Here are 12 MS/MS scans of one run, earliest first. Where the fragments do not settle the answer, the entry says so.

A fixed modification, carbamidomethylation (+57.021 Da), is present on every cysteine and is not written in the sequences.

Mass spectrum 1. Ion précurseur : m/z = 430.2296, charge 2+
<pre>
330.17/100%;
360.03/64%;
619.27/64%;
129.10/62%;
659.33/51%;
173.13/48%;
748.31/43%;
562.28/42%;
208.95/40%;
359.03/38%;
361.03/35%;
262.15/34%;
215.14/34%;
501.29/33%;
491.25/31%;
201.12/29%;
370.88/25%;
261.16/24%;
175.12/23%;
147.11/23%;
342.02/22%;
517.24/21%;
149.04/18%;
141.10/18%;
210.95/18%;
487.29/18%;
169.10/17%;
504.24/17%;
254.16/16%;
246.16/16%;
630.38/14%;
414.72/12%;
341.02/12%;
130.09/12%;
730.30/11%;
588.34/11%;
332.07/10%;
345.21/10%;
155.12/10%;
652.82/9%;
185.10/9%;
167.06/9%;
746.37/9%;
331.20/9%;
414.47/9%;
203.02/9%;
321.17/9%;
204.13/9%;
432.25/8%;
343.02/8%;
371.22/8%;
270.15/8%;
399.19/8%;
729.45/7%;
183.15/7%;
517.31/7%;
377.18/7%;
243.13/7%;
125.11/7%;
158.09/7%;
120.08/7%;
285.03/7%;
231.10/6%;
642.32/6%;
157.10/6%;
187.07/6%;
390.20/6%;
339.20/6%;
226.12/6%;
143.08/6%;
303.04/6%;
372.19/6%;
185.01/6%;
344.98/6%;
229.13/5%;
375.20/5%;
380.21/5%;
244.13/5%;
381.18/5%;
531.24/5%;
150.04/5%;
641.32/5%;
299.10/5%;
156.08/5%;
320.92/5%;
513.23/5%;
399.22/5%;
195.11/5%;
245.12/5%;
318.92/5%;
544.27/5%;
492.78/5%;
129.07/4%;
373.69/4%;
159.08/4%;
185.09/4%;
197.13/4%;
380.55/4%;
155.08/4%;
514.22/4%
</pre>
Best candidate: LSPATENK
Conf.: almost certain
Identified fragments:
147.11 y1 +K
261.16 y2 +N
390.20 y3 +E
491.25 y4 +T
562.28 y5 +A
659.33 y6 +P
330.17 y6(2+)
746.37 y7 +S
373.69 y7(2+)
201.12 b2 +LS
129.10 y1-H2O
130.09 y1-NH3
244.13 y2-NH3
372.19 y3-H2O
544.27 y5-H2O
641.32 y6-H2O
321.17 y6-H2O(2+)
173.13 a2
270.15 int(PAT)
399.19 int(PATE)
513.23 int(PATEN)
Probably co-isolated: KVVVSPTK [z=2] - y3 345.21, y4 432.25, y6 630.38, y7 729.45

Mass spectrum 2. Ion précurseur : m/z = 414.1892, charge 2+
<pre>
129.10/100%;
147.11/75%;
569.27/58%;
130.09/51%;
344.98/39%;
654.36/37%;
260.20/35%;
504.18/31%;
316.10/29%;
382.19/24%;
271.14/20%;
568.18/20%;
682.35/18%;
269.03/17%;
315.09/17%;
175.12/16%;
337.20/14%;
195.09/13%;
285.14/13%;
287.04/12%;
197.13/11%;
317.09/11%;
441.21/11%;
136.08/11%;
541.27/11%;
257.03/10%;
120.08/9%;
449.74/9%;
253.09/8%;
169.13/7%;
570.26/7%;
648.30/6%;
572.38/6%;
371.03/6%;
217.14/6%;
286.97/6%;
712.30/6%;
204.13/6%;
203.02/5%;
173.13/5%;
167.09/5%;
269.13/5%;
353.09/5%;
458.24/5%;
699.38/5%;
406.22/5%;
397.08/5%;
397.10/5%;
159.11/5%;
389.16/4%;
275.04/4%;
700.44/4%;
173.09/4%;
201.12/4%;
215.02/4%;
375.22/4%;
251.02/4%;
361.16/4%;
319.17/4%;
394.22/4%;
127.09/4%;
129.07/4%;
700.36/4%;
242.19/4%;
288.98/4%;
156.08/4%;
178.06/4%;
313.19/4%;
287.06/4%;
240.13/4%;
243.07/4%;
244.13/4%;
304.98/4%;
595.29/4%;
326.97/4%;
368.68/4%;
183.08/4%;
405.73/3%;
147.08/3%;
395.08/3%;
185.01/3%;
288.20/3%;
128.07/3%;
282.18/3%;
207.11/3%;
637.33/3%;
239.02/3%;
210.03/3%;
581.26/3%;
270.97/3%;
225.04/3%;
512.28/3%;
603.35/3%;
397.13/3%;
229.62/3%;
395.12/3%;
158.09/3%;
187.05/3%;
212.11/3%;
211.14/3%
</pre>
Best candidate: [Gln->pyro-Glu]-QGM[Oxidation]HDLK
Conf.: almost certain
Identified fragments:
147.11 y1 +K
260.20 y2 +L
375.22 y3 +D
512.28 y4 +H
316.10 b3 +[Gln->pyro-Glu]-QGM[Oxidation]
568.18 b5 +HD
129.10 y1-H2O
130.09 y1-NH3
242.19 y2-H2O
389.16 b4-CH4SO
504.18 b5-CH4SO
382.19 parent-CH4SO(2+)

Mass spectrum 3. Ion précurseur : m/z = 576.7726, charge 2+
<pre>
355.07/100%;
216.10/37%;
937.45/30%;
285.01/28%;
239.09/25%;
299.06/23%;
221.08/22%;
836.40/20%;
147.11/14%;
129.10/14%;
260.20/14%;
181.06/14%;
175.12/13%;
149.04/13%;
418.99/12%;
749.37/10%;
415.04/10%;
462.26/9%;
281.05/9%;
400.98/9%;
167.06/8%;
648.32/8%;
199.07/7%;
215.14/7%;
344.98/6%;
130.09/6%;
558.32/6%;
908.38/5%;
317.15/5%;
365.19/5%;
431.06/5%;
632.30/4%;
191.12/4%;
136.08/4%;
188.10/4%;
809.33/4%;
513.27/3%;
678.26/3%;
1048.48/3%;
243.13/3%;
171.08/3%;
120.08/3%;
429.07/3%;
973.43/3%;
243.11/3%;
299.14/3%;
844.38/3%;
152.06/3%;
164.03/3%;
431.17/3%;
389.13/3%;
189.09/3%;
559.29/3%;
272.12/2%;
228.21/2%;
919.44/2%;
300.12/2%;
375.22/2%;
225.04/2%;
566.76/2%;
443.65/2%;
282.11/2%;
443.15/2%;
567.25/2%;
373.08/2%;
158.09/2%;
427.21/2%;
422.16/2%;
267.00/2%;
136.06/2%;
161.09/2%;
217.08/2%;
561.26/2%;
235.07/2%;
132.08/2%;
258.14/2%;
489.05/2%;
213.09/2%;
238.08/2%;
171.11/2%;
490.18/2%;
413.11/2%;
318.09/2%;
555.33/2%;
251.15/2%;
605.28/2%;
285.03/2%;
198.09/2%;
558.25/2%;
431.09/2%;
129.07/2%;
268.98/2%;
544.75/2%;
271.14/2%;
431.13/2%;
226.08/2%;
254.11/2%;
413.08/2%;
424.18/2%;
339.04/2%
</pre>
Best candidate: SQTSTADSDLK
Conf.: almost certain
Identified fragments:
147.11 y1 +K
260.20 y2 +L
375.22 y3 +D
462.26 y4 +S
648.32 y6 +AD
749.37 y7 +T
836.40 y8 +S
937.45 y9 +T
216.10 b2 +SQ
317.15 b3 +T
129.10 y1-H2O
130.09 y1-NH3
919.44 y9-H2O
1048.48 y10-NH3
198.09 b2-H2O
199.07 b2-NH3
299.14 b3-H2O
300.12 b3-NH3
558.25 b6-H2O
188.10 a2
318.09 int(DSD)
389.13 int(ADSD)

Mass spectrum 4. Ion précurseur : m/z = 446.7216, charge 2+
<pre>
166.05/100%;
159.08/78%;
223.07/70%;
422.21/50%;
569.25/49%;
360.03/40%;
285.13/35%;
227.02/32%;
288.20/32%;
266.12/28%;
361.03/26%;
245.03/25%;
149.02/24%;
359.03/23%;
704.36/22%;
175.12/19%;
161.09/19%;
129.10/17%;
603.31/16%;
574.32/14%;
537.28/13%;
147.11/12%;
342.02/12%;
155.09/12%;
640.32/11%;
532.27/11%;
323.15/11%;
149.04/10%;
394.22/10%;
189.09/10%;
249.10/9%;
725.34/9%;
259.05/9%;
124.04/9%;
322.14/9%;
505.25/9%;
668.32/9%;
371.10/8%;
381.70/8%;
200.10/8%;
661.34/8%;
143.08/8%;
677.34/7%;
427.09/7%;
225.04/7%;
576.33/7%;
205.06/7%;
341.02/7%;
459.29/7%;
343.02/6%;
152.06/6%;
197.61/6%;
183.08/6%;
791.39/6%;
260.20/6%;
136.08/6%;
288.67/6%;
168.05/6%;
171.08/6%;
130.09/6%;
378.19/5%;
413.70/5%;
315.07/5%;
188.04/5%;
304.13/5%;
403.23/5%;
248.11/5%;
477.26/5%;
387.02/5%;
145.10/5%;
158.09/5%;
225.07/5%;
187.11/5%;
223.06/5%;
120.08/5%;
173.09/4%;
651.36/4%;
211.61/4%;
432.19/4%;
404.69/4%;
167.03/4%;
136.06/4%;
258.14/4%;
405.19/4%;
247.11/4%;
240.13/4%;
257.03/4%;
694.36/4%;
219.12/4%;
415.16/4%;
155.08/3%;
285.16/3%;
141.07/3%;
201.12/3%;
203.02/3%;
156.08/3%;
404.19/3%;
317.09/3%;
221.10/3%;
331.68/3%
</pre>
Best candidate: TSTAEDLR
Conf.: highly likely
Identified fragments:
175.12 y1 +R
288.20 y2 +L
403.23 y3 +D
532.27 y4 +E
603.31 y5 +A
704.36 y6 +T
791.39 y7 +S
189.09 b2 +TS
158.09 y1-NH3
171.08 b2-H2O
161.09 a2

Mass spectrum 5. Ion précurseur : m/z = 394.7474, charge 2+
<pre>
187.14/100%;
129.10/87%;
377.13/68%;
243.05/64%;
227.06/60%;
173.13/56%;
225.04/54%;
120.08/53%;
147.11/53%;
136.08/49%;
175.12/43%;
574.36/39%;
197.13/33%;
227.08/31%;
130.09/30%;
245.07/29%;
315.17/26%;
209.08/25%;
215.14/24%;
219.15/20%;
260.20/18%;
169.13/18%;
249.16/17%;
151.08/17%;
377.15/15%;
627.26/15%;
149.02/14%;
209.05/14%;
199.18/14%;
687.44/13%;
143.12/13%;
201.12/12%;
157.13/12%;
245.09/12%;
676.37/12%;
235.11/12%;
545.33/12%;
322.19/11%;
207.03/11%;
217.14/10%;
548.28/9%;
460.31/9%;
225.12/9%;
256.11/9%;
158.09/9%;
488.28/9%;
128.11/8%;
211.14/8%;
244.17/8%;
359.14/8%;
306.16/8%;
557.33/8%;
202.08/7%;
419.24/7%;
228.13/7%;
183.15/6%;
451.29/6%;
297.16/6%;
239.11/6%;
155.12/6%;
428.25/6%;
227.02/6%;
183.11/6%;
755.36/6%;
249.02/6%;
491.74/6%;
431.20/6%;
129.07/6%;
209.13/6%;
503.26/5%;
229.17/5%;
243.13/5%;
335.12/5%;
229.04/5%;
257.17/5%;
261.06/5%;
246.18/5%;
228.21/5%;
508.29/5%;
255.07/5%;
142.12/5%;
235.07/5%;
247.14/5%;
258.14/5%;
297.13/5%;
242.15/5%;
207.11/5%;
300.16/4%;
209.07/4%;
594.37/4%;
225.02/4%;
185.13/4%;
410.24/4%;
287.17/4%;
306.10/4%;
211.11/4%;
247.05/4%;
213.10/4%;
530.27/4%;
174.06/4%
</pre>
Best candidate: TLNSLIK
Conf.: more likely than not
Competing matches: TINSLIK, less likely
These differ only by I and L, which have the same mass.
Identified fragments (first sequence):
147.11 y1 +K
260.20 y2 +I
460.31 y4 +SL
574.36 y5 +N
687.44 y6 +L
215.14 b2 +TL
129.10 y1-H2O
130.09 y1-NH3
557.33 y5-NH3
197.13 b2-H2O
187.14 a2
297.16 int(LNS-H2O)
315.17 int(LNS)
428.25 int(LNSL)

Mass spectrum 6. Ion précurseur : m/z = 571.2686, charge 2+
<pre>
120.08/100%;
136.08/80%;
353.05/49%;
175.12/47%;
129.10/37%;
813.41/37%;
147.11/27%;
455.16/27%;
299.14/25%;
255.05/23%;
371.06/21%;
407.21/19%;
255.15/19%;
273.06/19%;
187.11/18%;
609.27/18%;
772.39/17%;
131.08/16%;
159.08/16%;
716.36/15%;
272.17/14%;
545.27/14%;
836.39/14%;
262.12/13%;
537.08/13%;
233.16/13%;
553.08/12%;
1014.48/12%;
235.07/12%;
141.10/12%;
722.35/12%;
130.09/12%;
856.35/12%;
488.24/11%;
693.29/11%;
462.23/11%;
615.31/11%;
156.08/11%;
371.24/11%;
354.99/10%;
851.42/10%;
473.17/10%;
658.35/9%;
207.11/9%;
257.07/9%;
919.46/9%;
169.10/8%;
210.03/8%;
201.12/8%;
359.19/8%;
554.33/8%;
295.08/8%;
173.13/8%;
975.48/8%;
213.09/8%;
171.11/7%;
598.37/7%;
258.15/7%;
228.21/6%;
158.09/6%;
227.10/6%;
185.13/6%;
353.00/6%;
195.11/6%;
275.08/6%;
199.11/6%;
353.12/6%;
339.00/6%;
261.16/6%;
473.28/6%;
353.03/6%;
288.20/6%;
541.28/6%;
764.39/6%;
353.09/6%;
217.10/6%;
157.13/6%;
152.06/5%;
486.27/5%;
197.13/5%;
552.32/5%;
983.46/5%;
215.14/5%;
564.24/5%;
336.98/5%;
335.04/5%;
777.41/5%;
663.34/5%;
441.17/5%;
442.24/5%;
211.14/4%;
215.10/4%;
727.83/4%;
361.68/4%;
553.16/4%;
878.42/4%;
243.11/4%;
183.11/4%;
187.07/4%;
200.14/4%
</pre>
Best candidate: SAFNIM[Oxidation]SAER
Conf.: almost certain
Identified fragments:
175.12 y1 +R
462.23 y4 +SAE
609.27 y5 +M[Oxidation]
722.35 y6 +I
361.68 y6(2+)
836.39 y7 +N
983.46 y8 +F
159.08 b2 +SA
158.09 y1-NH3
545.27 y5-CH4SO
658.35 y6-CH4SO
772.39 y7-CH4SO
919.46 y8-CH4SO
131.08 a2
120.08 imm F

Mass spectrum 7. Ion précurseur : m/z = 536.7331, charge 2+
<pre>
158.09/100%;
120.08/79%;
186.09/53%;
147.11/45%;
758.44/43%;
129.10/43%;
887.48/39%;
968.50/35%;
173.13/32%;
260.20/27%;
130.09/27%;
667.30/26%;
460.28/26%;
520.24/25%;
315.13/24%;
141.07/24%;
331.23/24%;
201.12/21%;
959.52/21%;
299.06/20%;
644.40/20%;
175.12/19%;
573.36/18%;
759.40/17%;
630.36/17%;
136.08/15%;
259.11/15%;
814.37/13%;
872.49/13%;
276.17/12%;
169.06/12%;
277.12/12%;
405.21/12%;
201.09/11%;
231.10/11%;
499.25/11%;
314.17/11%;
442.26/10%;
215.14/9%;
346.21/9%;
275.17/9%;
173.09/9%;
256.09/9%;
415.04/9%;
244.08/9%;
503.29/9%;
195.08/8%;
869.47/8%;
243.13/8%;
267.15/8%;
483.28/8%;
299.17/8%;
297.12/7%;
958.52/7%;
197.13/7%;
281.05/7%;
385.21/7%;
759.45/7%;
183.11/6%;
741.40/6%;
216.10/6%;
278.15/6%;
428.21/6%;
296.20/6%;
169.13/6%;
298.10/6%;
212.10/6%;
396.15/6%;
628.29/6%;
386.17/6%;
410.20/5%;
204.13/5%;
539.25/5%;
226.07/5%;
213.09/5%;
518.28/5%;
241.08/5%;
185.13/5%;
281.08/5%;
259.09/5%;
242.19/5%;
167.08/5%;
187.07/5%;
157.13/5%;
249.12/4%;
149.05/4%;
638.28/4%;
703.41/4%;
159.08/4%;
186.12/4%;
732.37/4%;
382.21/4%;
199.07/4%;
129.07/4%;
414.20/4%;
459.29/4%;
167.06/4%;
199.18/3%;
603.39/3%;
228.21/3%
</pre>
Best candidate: EEFFDETR
Conf.: almost certain
Identified fragments:
175.12 y1 +R
276.17 y2 +T
405.21 y3 +E
520.24 y4 +D
667.30 y5 +F
814.37 y6 +F
259.09 b2 +EE
158.09 y1-NH3
241.08 b2-H2O
231.10 a2
120.08 imm F
Probably co-isolated: NAENAIEALK [z=2] - y1 147.11, b2 186.09, y2 260.20, b3 315.13, y3 331.23, y4 460.28, y5 573.36, y6 644.40, y7 758.44, y8 887.48, y9 958.52

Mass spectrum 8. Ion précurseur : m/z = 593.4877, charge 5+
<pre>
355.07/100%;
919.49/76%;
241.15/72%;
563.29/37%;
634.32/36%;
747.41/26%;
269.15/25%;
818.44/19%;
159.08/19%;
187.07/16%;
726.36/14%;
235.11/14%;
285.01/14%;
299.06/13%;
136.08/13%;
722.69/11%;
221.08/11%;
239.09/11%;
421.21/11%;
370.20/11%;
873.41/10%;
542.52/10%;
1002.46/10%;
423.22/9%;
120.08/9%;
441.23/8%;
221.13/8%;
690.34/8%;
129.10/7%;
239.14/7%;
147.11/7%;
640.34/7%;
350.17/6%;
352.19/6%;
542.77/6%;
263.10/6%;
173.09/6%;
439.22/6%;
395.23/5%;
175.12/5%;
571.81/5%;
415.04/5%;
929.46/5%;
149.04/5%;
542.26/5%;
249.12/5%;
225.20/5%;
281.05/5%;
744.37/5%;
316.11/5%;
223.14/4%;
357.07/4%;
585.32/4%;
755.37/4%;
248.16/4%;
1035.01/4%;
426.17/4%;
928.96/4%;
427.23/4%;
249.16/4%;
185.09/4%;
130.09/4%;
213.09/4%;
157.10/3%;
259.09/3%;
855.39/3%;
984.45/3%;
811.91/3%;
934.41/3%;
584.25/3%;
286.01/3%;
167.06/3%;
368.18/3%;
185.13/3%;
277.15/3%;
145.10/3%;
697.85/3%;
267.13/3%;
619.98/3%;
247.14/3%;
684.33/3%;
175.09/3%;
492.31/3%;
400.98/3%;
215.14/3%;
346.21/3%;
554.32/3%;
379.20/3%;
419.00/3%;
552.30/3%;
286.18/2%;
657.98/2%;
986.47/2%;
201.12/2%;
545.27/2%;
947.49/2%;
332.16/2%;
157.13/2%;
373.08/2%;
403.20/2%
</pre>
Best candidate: DFYLATSPPDSFLDDHHLTRPHPER
Conf.: highly likely
Identified fragments:
175.12 y1 +R
571.81 y9(2+)
640.34 y10(2+) +H
427.23 y10(3+)
697.85 y11(2+) +D
755.37 y12(2+) +D
811.91 y13(2+) +L
928.96 y15(2+) +SF
986.47 y16(2+) +D
657.98 y16(3+)
1035.01 y17(2+) +P
690.34 y17(3+)
722.69 y18(3+) +P
263.10 b2 +DF
426.17 b3 +Y
235.11 a2
120.08 imm F
136.08 imm Y
929.46 y15(2+) isotope

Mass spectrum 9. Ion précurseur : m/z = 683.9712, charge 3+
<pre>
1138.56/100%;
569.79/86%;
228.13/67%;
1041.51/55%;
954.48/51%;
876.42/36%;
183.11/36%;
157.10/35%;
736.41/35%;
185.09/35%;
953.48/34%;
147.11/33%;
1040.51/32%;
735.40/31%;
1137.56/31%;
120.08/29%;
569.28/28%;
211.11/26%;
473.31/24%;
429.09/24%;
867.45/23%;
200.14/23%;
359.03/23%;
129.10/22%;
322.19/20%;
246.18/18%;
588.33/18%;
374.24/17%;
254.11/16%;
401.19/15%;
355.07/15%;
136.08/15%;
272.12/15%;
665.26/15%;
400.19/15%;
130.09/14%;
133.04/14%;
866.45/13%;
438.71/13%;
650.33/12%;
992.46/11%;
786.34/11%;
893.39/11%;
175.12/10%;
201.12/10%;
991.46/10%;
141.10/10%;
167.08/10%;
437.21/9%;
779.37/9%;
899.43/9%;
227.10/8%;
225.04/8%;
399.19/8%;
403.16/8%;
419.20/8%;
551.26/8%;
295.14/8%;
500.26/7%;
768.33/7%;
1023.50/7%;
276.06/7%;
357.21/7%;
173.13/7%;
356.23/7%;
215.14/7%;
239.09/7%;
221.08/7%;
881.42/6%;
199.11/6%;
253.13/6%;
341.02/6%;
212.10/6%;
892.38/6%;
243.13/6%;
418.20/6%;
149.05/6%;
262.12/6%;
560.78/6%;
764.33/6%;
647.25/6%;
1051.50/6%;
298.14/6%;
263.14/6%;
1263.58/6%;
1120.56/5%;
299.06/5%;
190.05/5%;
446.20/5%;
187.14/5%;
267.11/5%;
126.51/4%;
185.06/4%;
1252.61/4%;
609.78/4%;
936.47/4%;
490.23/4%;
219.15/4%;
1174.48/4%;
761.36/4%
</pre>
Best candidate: GLHEFDSLCDPEVNDFR
Conf.: highly likely
Identified fragments:
175.12 y1 +R
322.19 y2 +F
551.26 y4 +ND
650.33 y5 +V
779.37 y6 +E
876.42 y7 +P
438.71 y7(2+)
991.46 y8 +D
437.21 b4
786.34 b7 +FDS
899.43 b8 +L
1174.48 b10 +CD
761.36 y6-H2O
419.20 b4-H2O
768.33 b7-H2O
881.42 b8-H2O
120.08 imm F
133.04 imm C(cam)
992.46 y8 isotope

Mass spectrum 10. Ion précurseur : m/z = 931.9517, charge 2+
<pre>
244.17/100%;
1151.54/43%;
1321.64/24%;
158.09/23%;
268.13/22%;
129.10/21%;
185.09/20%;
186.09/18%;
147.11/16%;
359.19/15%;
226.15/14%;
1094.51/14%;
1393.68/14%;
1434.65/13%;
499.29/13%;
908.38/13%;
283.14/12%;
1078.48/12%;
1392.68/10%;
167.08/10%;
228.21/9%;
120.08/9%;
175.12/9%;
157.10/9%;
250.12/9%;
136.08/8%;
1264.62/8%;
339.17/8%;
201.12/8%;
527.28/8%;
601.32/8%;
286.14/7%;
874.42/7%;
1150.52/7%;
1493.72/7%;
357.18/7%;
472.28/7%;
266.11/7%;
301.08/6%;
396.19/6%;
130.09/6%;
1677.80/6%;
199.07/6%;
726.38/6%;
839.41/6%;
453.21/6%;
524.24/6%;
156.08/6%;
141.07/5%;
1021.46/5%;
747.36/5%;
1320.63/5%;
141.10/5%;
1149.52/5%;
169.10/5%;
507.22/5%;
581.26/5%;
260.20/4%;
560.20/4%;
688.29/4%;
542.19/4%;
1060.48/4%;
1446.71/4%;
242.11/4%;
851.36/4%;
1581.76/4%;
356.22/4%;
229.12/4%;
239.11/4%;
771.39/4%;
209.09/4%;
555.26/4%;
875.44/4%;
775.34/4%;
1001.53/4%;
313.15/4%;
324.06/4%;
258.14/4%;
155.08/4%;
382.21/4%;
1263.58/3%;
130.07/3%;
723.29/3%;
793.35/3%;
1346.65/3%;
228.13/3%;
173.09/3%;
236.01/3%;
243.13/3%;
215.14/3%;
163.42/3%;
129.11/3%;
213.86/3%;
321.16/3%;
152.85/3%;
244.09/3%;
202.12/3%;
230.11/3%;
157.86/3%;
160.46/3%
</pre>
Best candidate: NAPSTAGLGYGSWEIDPK
Conf.: almost certain
Identified fragments:
147.11 y1 +K
244.17 y2 +P
359.19 y3 +D
472.28 y4 +I
601.32 y5 +E
874.42 y7 +SW
1094.51 y9 +YG
1151.54 y10 +G
1264.62 y11 +L
1321.64 y12 +G
1392.68 y13 +A
1493.72 y14 +T
747.36 y14(2+)
1677.80 y16 +PS
839.41 y16(2+)
186.09 b2 +NA
283.14 b3 +P
129.10 y1-H2O
130.09 y1-NH3
226.15 y2-H2O
266.11 b3-NH3
453.21 b5-H2O
524.24 b6-H2O
581.26 b7-H2O
158.09 a2
141.10 int(AP-CO)
155.08 int(TA-H2O)
157.10 int(PS-CO)
167.08 int(PS-H2O)
169.10 int(AP)
173.09 int(TA)
185.09 int(PS)
201.12 int(ID-CO)
215.14 int(EI-CO)
228.13 int(GLG)
229.12 int(ID)
230.11 int(TAG)
243.13 int(EI)
268.13 int(PST-H2O)
286.14 int(PST)
357.18 int(APST)
527.28 int(PSTAGL)
136.08 imm Y
1393.68 y13 isotope

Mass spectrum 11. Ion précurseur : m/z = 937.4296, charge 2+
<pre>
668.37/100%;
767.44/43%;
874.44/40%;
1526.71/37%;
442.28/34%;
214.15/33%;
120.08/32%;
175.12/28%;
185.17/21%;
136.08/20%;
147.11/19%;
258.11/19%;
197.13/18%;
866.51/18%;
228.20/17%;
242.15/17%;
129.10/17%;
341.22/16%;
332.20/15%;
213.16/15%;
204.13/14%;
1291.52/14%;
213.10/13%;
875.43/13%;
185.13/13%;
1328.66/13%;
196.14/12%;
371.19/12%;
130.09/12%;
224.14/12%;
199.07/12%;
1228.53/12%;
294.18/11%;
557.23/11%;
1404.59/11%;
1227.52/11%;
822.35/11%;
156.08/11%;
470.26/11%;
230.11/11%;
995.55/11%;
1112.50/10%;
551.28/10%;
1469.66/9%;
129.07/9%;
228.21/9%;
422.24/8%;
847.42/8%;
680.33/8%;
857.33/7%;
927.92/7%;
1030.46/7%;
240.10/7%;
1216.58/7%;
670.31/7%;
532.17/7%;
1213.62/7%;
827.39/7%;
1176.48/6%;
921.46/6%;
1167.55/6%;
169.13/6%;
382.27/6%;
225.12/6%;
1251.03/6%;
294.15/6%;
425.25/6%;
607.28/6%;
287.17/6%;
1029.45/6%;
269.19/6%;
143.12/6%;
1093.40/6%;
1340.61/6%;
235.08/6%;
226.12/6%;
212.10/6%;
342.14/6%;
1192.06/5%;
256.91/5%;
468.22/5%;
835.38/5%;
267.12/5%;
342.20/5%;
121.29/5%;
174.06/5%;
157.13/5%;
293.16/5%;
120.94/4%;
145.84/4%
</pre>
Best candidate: VLQELDM[Oxidation]SDFEEQFK
Conf.: almost certain
Identified fragments:
147.11 y1 +K
294.18 y2 +F
422.24 y3 +Q
551.28 y4 +E
680.33 y5 +E
827.39 y6 +F
1029.45 y8 +SD
1176.48 y9 +M[Oxidation]
1291.52 y10 +D
1404.59 y11 +L
213.16 b2 +VL
341.22 b3 +Q
470.26 b4 +E
129.10 y1-H2O
130.09 y1-NH3
1227.52 y10-CH4SO
822.35 y13-H2O(2+)
185.17 a2
371.19 int(LQE)
120.08 imm F
1030.46 y8 isotope
1228.53 y10-CH4SO isotope

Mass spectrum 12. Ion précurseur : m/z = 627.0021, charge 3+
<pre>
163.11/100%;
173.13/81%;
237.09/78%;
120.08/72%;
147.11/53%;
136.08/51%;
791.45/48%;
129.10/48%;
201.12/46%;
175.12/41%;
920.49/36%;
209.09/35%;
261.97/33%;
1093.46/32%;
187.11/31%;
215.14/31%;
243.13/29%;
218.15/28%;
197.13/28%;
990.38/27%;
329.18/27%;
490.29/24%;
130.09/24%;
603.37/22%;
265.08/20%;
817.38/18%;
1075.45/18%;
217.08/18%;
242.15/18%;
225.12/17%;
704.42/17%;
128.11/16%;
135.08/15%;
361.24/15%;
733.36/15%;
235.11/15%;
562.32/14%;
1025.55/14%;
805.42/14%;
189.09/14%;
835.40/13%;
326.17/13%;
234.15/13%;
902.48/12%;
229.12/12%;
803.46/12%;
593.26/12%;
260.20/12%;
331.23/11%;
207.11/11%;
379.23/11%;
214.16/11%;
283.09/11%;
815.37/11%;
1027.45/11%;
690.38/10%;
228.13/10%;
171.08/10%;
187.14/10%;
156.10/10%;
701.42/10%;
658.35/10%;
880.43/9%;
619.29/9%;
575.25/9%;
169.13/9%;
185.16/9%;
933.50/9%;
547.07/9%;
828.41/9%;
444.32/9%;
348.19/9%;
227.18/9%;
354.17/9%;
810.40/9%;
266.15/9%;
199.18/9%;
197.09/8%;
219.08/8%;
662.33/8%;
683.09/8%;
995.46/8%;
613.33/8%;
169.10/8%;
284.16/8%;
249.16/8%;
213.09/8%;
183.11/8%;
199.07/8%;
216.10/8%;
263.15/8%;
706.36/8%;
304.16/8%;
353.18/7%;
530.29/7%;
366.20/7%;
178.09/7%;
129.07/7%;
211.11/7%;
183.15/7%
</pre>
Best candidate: TVQLTSSELESTLETLK
Conf.: almost certain
Identified fragments:
147.11 y1 +K
260.20 y2 +L
361.24 y3 +T
490.29 y4 +E
603.37 y5 +L
704.42 y6 +T
791.45 y7 +S
920.49 y8 +E
201.12 b2 +TV
329.18 b3 +Q
129.10 y1-H2O
130.09 y1-NH3
902.48 y8-H2O
183.11 b2-H2O
828.41 b8-H2O
173.13 a2

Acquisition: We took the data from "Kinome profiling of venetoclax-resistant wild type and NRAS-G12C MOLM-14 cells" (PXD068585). organism=Homo sapiens. Proteins were digested with trypsin. Instrument = Q Exactive HF; fragmentation = HCD.